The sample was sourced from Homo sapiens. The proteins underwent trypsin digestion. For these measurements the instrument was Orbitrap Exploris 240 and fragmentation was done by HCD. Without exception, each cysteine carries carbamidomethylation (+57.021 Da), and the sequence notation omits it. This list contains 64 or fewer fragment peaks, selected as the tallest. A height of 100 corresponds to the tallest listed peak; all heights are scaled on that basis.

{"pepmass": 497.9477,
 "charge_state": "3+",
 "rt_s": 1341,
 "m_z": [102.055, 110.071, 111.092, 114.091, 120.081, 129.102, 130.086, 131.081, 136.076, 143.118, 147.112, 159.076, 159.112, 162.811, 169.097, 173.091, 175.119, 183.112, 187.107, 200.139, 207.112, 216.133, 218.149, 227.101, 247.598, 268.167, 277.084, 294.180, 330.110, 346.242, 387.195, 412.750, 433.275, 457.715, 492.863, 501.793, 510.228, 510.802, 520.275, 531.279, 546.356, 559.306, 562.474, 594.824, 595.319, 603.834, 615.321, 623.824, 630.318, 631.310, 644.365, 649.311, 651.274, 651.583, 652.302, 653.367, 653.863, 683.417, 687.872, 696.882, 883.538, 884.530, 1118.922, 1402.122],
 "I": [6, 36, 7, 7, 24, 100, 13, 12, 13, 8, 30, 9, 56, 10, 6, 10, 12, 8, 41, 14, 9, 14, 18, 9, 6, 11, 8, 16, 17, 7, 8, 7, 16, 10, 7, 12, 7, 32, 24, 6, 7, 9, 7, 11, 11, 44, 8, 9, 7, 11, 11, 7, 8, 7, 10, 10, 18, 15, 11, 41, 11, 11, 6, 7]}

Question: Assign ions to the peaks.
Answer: 147.112 (y1 +K), 218.149 (y2 +A), 346.242 (y3 +K), 433.275 (y4 +S), 546.356 (y5 +L), 683.417 (y6 +H), 883.538 (y8 +SL), 510.802 (y9²⁺ +H), 603.834 (y11²⁺ +AD), 653.367 (y12²⁺ +V), 696.882 (y13²⁺ +S), 187.107 (b2 +VS), 129.102 (y1-H2O), 130.086 (y1-NH3), 200.139 (y2-H2O), 501.793 (y9-H2O²⁺), 559.306 (y10-H2O²⁺), 594.824 (y11-H2O²⁺), 595.319 (y11-NH3²⁺), 644.365 (y12-H2O²⁺), 687.872 (y13-H2O²⁺), 169.097 (b2-H2O), 268.167 (b3-H2O), 159.112 (a2), 216.133 (int. SK), 110.071 (imm H)

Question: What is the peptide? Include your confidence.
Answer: VSVADHSLHLSKAK - firm

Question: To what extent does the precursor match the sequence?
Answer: The computed m/z is 497.9475; the error is therefore +0.5 ppm.